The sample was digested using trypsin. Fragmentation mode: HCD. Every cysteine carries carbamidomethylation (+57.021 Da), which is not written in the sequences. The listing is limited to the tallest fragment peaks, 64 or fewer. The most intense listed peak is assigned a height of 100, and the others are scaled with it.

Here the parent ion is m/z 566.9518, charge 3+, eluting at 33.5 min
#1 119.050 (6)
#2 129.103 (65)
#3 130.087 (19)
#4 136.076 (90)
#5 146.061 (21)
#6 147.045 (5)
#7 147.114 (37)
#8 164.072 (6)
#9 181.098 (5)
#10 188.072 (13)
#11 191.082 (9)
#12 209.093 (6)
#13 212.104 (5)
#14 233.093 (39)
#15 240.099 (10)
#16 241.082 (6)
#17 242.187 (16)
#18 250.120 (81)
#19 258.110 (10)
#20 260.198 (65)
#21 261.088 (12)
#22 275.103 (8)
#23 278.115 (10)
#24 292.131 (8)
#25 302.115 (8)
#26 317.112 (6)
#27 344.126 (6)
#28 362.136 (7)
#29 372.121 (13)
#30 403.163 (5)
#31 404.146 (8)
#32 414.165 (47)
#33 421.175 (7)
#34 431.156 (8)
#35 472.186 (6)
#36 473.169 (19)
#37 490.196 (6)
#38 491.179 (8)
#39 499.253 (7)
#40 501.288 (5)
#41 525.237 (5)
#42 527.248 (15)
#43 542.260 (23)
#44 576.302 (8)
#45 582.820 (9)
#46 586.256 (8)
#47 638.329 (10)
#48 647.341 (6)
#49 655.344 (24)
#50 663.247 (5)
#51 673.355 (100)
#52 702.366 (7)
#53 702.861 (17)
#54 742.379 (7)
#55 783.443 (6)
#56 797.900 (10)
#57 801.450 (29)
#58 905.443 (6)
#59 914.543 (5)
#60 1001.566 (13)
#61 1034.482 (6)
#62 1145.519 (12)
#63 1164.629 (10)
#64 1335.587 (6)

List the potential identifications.
NYQEYSIKPSNDIK
How sure: secure
Could also be: nothing close

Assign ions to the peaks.
147.114 = y1 +K | 260.198 = y2 +I | 576.302 = y5 +SND | 673.355 = y6 +P | 801.450 = y7 +K | 914.543 = y8 +I | 1001.566 = y9 +S | 501.288 = y9 2+ | 1164.629 = y10 +Y | 582.820 = y10 2+ | 647.341 = y11 2+ +E | 278.115 = b2 +NY | 129.103 = y1-H2O | 130.087 = y1-NH3 | 242.187 = y2-H2O | 655.344 = y6-H2O | 783.443 = y7-H2O | 702.366 = y12-H2O 2+ | 702.861 = y12-NH3 2+ | 261.088 = b2-NH3 | 250.120 = a2 | 240.099 = int(QE-H2O) | 258.110 = int(QE) | 292.131 = int(YQ) | 317.112 = int(SND) | 403.163 = int(YQE-H2O) | 414.165 = int(PSND) | 421.175 = int(YQE) | 527.248 = int(PSNDI) | 136.076 = Imm-Y

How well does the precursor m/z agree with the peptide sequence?
Error +4.4 ppm vs. calculated m/z 566.9493.

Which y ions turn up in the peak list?
y1, y2, y5, y6, y7, y8, y9, y10 and y11.